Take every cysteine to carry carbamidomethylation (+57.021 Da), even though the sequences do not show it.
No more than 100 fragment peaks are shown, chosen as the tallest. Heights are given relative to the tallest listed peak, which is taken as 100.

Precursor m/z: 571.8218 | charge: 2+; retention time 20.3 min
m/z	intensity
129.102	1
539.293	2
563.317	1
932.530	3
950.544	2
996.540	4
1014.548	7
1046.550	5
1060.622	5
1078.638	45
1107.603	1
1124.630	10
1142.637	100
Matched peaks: 129.102 = y1-H2O+, 563.317 = precursor-NH3++, 932.530 = b8-CH4SO+, 950.544 = y8-CH4SO+, 996.540 = b8+, 1014.548 = y8+, 1142.637 = precursor+
ID: KTRKYATM[+15.9949]K [0.85]; alternatively something unlisted [0.15]
Mods: oxidation on M8
Formula: C49H87N15O14S
Intensity explained: 64%
Backbone bonds with an ion: 2 of 8
Protein: rRNA-processing protein FCF1 homolog (FCF1, Q9Y324)
Protein's organism: Homo sapiens
Observed mass: 1141.629 Da

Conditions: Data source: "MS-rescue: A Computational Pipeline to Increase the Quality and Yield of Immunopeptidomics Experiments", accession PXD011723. Taxonomy: Homo sapiens. The sample: strain: Jurkat; material: cells; health: T-cell acute lymphoblastic leukemia; treatment: lysis with Triton X-100; dose: 0.113% (w/v); detergent concentration: high relative to critical micelle concentration; extract: HLA class I immunoprecipitation (W6/32); fraction: pooled odd fractions. Peptides analyzed as is, no protease digest. The spectra were recorded on Orbitrap Fusion Lumos.